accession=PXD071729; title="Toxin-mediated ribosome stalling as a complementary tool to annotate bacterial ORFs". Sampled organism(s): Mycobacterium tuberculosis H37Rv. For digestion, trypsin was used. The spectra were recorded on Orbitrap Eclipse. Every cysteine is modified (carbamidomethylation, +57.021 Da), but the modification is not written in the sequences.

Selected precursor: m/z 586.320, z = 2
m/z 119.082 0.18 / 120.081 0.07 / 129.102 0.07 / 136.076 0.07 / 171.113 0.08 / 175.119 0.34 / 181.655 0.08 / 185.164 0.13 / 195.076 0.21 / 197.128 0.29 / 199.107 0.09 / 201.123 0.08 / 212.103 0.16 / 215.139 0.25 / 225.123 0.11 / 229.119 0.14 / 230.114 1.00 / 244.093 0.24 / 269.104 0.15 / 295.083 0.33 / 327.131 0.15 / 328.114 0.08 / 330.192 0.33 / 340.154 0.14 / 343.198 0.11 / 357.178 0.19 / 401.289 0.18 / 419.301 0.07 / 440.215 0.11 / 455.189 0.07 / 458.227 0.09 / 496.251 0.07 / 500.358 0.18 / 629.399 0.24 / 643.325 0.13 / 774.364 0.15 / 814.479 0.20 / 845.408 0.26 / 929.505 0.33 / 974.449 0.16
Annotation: 175.119 is y1 +R; 401.289 is y3 +LL; 500.358 is y4 +V; 629.399 is y5 +E; 814.479 is y7 +GQ; 929.505 is y8 +D; 225.123 is b2-H2O; 340.154 is b3-H2O; 215.139 is a2; 357.178 is QEV internal
ID: ELDGQEVLLR [0.99]
Modifications: none | Theoretical neutral mass: 1170.6245 Da | Matched intensity: 29% | Cleavages seen: 6 of 9 | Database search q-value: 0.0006 | Protein: Probable enoyl-CoA hydratase EchA11 (Enoyl hydrase) (Unsaturated acyl-CoA hydratase) (Crotonase) (echA11, O06541) | Order taken from the database: E1-L2, G4-Q5